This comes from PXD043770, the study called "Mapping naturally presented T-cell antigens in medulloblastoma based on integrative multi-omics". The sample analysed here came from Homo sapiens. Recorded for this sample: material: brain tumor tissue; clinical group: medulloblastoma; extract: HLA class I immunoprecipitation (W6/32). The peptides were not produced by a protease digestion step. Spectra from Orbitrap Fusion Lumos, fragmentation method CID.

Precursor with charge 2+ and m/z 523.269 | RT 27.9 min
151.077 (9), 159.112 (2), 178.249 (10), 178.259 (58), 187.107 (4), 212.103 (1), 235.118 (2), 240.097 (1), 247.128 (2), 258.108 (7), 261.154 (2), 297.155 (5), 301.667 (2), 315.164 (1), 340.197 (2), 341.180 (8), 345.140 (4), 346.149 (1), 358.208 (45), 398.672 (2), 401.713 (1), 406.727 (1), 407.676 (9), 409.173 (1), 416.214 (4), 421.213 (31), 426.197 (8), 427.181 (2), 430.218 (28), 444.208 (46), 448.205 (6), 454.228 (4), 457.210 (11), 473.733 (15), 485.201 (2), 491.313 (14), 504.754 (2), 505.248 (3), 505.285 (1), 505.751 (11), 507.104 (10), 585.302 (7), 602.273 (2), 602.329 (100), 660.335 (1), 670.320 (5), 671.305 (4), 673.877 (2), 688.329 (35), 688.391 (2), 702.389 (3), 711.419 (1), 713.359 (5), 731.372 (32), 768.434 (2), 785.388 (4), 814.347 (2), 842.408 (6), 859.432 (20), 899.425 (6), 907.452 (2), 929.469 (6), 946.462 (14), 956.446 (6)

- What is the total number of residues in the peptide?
  Residues: 9.

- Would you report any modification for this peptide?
  No.

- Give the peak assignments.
  y2+ at 261.15, y3+ at 358.21, y5+ at 602.33, y5++ at 301.67, y6+ at 731.37, y7+ at 859.43, y7++ at 430.22, y8+ at 946.46, y8++ at 473.73, b2+ at 187.11, b3+ at 315.16, b4+ at 444.21, b6+ at 688.33, b7+ at 785.39, b8+ at 899.43, y3-H2O+ at 340.20, y3-NH3+ at 341.18, y5-NH3+ at 585.30, y6-H2O+ at 713.36, y7-NH3+ at 842.41, y7-H2O++ at 421.21, b3-H2O+ at 297.16, b4-H2O+ at 426.20, b4-NH3+ at 427.18, b6-H2O+ at 670.32, b6-NH3+ at 671.31, a2+ at 159.11, a4+ at 416.21, a6+ at 660.34, internal PN at 212.10, internal QE-H2O at 240.10, internal QE at 258.11, internal SQE at 345.14

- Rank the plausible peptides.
  #1 VSQEPFPNK [very high, 99%]

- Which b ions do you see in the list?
  b2, b3, b4, b6, b7 and b8.

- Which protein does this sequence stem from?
  Neuronal regeneration-related protein (NREP, Q16612), residues 11 to 19.